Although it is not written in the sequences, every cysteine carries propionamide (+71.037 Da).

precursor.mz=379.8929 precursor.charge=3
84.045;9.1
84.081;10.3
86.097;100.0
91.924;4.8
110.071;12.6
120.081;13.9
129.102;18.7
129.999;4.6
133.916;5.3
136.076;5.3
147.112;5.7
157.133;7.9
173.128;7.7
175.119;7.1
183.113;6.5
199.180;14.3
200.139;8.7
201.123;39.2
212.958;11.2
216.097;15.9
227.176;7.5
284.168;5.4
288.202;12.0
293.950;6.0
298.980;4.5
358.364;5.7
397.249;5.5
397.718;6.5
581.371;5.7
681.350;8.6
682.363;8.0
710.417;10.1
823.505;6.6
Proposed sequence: VTNIEALLHK
Confidence: 0.99
Chemical formula: C51H88N14O15; Calculated monoisotopic mass: 1136.6554 Da; Mass error: +1.3 ppm; Matched intensity: 70%; Bonds covered: 7 of 9; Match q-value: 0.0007; Source protein: Copper-transporting ATPase 1 (ATP7A, A0A3Q1ML70); Protein positions: 1140-1149; Observed mass: 1136.657 Da
What each peak is: 84.045 -> immonium E-H2O, 84.081 -> immonium K-NH3, 86.097 -> immonium L/I, 110.071 -> immonium H, 129.102 -> y1-H2O, 147.112 -> y1, 173.128 -> a2, 183.113 -> b2-H2O, 199.180 -> int. LL-CO, 201.123 -> b2, 216.097 -> int. TN, 227.176 -> int. LL, 284.168 -> y2, 397.249 -> y3, 581.371 -> y5, 710.417 -> y6, 823.505 -> y7

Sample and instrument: The sample material stems from Bos taurus. Sample conditions: strain: German Holstein; material: kidney cortex and medulla; medium: total mixed ration, 15% crude protein. Proteins were subjected to digestion with trypsin. Instrument = Q Exactive HF.